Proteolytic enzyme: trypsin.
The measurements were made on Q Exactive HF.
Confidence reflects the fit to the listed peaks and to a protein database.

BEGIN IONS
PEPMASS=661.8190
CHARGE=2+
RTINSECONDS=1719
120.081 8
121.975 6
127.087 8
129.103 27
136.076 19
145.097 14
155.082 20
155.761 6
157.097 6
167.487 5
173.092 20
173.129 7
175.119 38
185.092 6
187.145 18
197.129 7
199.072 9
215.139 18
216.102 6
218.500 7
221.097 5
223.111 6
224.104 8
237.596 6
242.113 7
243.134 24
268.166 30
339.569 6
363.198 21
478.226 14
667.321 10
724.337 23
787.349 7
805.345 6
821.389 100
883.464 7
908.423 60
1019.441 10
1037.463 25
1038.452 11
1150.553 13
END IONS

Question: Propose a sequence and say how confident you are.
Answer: ATLESPGSQNYR
Estimated confidence: near certain

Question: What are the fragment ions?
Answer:
175.119	y1 +R
667.321	y5
724.337	y6 +G
821.389	y7 +P
908.423	y8 +S
1037.463	y9 +E
1150.553	y10 +L
173.092	b2 +AT
155.082	b2-H2O
268.166	b3-H2O
145.097	a2
157.097	SP-CO internal
185.092	SP internal
187.145	TL-CO internal
197.129	TL-H2O internal
215.139	TL internal
224.104	SPG-H2O internal
242.113	SPG internal
243.134	LE internal
136.076	immonium Y

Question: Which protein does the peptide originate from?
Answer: ASST-domain-containing protein (AFUA_3G13750, Q4WYP2, Aspergillus fumigatus), residues 296 to 307.

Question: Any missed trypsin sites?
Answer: None present.

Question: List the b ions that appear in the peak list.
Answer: b2.

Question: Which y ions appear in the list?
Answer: y1, y5, y6, y7, y8, y9 and y10.